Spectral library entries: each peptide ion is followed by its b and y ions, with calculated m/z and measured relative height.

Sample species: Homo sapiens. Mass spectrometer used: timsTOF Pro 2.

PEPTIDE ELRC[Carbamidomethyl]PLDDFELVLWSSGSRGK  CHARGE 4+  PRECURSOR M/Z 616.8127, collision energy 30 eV
243.13 50 b2
328.66 89 b5^2+
432.72 80 y8^2+
489.26 72 y9^2+
500.23 86 b8^2+
504.29 57 y5
538.80 89 y10^2+
559.27 43 b4
591.32 39 y6
595.34 72 y11^2+
659.86 66 y12^2+
678.35 95 y7
694.83 46 b11^2+
733.39 99 y13^2+
769.40 72 b6
790.91 100 y14^2+
848.42 58 y15^2+
864.43 55 y8
884.43 36 b7
904.96 47 y16^2+
977.52 30 y9
999.46 60 b8
1076.58 16 y10
1146.52 49 b9
1388.65 45 b11

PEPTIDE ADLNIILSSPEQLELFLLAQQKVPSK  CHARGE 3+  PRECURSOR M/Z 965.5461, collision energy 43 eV
300.16 36 b3
331.20 64 y3
414.20 66 b4
430.27 38 y4
527.28 92 b5
558.36 27 y5
640.37 39 b6
753.45 36 b7
814.48 27 y7
840.48 31 b8
885.52 10 y8
984.56 54 y17^2+
998.60 19 y9
1028.08 42 y18^2+
1071.59 73 y19^2+
1111.68 29 y10
1128.14 100 y20^2+
1184.68 44 y21^2+
1241.22 47 y22^2+
1258.75 24 y11
1298.24 32 y23^2+
1354.78 20 y24^2+
1374.76 25 b25^2+
1500.88 25 y13

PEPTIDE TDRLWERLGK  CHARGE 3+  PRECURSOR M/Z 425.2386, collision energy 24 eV
237.16 51 y4^2+
317.22 30 y3
336.68 78 b5^2+
373.18 26 b3
394.72 64 y6^2+
401.20 40 b6^2+
451.27 40 y7^2+
473.32 46 y4
479.25 74 b7^2+
486.27 42 b4
529.32 51 y8^2+
535.79 92 b8^2+
564.30 85 b9^2+
586.83 100 y9^2+
602.36 42 y5
672.35 35 b5
788.44 51 y6
801.39 47 b6

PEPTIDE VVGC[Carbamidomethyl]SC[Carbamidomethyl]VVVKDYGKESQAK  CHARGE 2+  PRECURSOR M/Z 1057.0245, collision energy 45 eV
416.20 70 b4
433.24 82 y4
562.28 100 y5
663.26 76 b6
960.46 34 b9
1025.49 41 y9
1153.58 66 y10
1203.59 66 b11

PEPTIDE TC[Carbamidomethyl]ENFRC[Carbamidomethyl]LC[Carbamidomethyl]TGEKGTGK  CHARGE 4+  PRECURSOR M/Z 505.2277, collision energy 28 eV
262.09 67 b2
305.18 5 y3
338.68 41 y7^2+
391.13 22 b3
525.77 56 y10^2+
619.34 44 y6
676.36 100 y7
683.83 34 y12^2+
757.37 49 y13^2+
777.41 72 y8
814.39 56 y14^2+
878.91 56 y15^2+
937.44 69 y9
1050.52 30 y10
1241.49 43 b9
1399.56 21 b11

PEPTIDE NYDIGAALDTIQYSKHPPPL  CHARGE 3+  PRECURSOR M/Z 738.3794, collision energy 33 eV
278.11 63 b2
393.14 99 b3
423.26 36 y4
506.22 52 b4
560.32 34 y5
563.25 61 b5
634.28 66 b6
688.41 19 y6
754.91 38 y13^2+
775.45 47 y7
790.43 78 y14^2+
825.95 60 y15^2+
854.46 64 y16^2+
911.00 100 y17^2+
938.51 30 y8
968.51 49 y18^2+
1034.48 43 b10
1179.65 45 y10
1395.73 25 y12
1508.81 64 y13

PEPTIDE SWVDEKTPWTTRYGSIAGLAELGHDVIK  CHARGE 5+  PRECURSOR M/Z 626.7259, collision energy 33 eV
260.20 15 y2
274.12 37 b2
334.69 37 y6^2+
391.23 30 y7^2+
472.23 32 b8^2+
474.29 22 y4
491.27 39 y9^2+
576.32 27 y11^2+
611.35 27 y5
611.84 33 y12^2+
615.79 33 b10^2+
668.37 100 y6
668.39 23 y13^2+
740.41 35 y15^2+
781.46 50 y7
846.40 31 b7
897.93 18 b15^2+
899.99 3 y17^2+
910.50 23 y8
950.52 26 y18^2+
981.54 51 y9
1001.04 21 y19^2+
1018.50 29 b18^2+
1094.08 28 y20^2+
1094.62 15 y10
1151.64 47 y11